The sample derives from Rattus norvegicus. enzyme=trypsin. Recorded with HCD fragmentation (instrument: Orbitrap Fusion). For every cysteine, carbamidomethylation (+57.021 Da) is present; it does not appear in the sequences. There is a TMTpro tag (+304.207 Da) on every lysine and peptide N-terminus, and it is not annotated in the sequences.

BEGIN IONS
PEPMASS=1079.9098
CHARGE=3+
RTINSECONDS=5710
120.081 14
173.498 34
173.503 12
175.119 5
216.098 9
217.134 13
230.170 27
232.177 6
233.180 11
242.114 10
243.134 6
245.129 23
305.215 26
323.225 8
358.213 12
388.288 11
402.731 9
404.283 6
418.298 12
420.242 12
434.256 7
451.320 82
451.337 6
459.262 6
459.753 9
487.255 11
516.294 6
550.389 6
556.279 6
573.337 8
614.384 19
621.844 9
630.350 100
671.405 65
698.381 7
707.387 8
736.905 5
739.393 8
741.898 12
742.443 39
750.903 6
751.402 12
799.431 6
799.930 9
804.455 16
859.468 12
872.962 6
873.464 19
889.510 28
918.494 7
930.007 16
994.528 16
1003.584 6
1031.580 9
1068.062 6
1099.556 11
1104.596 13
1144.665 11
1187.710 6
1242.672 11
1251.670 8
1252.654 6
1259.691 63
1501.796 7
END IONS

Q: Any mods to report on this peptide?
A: None.

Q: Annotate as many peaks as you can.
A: 451.320 = y1, 614.384 = y2, 671.405 = y3, 742.443 = y4, 889.510 = y5, 1104.596 = y7, 1251.670 = y8, 420.242 = b1, 804.455 = b4, 402.731 = b4^2, 918.494 = b5, 459.753 = b5^2, 1031.580 = b6, 516.294 = b6^2, 1144.665 = b7, 1259.691 = b8, 630.350 = b8^2, 707.387 = b10^2, 750.903 = b11^2, 799.431 = b12^2, 872.962 = b13^2, 1242.672 = b8-NH3, 698.381 = b10-H2O^2, 741.898 = b11-H2O^2, 1003.584 = a6, 216.098 = int SQ, 217.134 = int PF-CO, 242.114 = int PGS, 243.134 = int LE, 245.129 = int PF, 358.213 = int PFL, 487.255 = int PFLE, 120.081 = imm(F), 305.215 = tag ion, 799.930 = b12^2 M+1

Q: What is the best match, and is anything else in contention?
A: DRIDNLIDPGSPFLEFSQFAGYK 0.99